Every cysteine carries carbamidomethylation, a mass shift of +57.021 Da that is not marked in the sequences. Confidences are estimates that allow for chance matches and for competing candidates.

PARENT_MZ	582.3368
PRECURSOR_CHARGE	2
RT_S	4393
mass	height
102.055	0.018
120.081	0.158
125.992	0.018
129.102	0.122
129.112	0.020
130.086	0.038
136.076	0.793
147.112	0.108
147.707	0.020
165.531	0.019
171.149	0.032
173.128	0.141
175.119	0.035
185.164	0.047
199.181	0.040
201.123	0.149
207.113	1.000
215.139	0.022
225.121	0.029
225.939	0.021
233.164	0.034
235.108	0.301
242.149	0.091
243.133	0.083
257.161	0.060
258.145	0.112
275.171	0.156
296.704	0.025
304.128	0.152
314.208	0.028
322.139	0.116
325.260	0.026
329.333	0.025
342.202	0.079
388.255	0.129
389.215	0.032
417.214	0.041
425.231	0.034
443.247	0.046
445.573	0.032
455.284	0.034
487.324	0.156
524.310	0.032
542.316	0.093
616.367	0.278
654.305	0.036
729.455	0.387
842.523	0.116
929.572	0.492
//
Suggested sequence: AYSLLEVIQK
Probability: 0.99
PTMs: none
Formula: C54H90N12O16
Precursor error: -0.6 ppm
Bonds covered: 8 of 9
Neutral mass: 1162.659 Da
Ions assigned:
  147.112 y1+
  275.171 y2+
  388.255 y3+
  487.324 y4+
  616.367 y5+
  729.455 y6+
  929.572 y8+
  235.108 b2+
  322.139 b3+
  129.102 y1-H2O+
  130.086 y1-NH3+
  257.161 y2-H2O+
  258.145 y2-NH3+
  304.128 b3-H2O+
  417.214 b4-H2O+
  207.113 a2+
  173.128 SL-CO internal
  201.123 SL internal
  215.139 LE-CO internal
  225.121 LE-H2O internal
  242.149 IQ internal
  243.133 LE internal
  314.208 SLL internal
  342.202 LEV internal
  443.247 SLLE internal
  455.284 LLEV internal
  102.055 Imm-E
  136.076 Imm-Y

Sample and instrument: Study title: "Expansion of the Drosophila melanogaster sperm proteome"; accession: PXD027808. Sample source (organism): Drosophila melanogaster. Experimental condition: strain: w1118; material: sperm from seminal vesicles; time: 7 days old; medium: cornmeal medium. The digest was prepared with trypsin. The instrument used was Q Exactive.